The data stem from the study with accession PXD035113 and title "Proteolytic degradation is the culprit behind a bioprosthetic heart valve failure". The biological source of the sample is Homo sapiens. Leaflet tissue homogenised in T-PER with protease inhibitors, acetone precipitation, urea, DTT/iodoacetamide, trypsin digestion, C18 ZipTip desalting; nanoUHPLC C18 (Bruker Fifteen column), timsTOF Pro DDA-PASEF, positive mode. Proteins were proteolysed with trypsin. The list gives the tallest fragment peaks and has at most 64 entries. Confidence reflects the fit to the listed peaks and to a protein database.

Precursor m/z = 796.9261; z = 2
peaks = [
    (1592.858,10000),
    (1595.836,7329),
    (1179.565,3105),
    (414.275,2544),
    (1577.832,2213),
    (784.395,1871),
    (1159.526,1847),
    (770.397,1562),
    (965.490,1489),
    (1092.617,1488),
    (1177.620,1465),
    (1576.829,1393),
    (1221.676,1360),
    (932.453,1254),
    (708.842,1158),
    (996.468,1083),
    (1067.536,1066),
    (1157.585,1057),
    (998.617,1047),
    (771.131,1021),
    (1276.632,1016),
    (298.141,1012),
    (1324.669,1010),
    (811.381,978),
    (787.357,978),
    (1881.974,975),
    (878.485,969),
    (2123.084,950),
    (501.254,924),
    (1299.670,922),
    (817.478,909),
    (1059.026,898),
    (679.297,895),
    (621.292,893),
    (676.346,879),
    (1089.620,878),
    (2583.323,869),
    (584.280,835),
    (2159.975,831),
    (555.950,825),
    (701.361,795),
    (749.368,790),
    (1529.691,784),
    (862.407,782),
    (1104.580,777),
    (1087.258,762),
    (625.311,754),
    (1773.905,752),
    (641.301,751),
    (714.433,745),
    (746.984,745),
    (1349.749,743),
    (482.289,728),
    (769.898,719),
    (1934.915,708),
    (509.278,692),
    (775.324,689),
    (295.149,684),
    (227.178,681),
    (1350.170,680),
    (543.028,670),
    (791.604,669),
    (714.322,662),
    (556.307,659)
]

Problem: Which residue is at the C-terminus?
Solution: It is lysine (K).

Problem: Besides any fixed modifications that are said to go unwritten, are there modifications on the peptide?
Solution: The answer is yes: carbamidomethylation on the N-terminus.

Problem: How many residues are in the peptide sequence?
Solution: 13 residues long.

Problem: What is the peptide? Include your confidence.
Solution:
  [Carbamidomethyl]-WKETLFSVMPGLK [0.85]
  none of these [0.15]

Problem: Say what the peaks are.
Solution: {"y4": 414.275, "b3": 501.254, "b4-18": 584.280, "y8": 878.485, "b7-17": 932.453, "y10": 1092.617, "b9": 1179.565, "y11": 1221.676, "b10": 1276.632, "y12": 1349.749, "parent": 1592.858}

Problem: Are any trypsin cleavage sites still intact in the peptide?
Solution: missed=1; after K2.